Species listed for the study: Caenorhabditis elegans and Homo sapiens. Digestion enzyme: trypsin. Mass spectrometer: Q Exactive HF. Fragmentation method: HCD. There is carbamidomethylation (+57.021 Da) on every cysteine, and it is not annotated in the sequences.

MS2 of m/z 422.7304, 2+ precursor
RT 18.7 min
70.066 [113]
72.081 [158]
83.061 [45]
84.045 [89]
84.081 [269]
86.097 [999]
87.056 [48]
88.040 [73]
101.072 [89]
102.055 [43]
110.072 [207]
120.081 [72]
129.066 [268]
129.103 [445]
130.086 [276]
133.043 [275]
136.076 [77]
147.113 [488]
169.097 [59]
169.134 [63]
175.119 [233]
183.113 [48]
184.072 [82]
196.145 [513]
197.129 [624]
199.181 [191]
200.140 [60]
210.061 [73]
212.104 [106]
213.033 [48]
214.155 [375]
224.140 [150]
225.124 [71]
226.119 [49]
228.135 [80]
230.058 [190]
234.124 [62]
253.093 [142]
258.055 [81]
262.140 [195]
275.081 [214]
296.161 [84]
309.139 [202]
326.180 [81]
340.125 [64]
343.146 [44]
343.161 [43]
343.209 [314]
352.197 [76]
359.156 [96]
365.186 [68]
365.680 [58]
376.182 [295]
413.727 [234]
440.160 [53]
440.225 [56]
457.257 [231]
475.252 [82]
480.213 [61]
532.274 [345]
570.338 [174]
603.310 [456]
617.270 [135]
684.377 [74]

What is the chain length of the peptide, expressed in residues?
It contains 8 residues.

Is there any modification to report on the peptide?
Negative.

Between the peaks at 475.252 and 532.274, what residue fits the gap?
The match is glycine (G): gap 57.022, residue mass 57.021.

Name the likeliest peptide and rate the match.
QIAGVNDK
Chance of being right: 0.99

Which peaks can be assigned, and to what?
Imm-V = 72.08, Imm-Q-17 = 84.05, Imm-K-17 = 84.08, Imm-L/I = 86.10, Imm-N = 87.06, Imm-D = 88.04, a1 = 101.07, int. AG = 129.07, y1-18 = 129.10, y1-17 = 130.09, y1 = 147.11, a2 = 214.16, b2-18 = 224.14, b2-17 = 225.12, int. AGV = 228.14, y2 = 262.14, b3-17 = 296.16, b4-18 = 352.20, y3-17 = 359.16, y3 = 376.18, precursor-18^2 = 413.73, y4 = 475.25, y5 = 532.27, y6 = 603.31

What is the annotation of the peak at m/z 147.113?
m/z 147.113, ion y1, the last residue (K), charge 1+.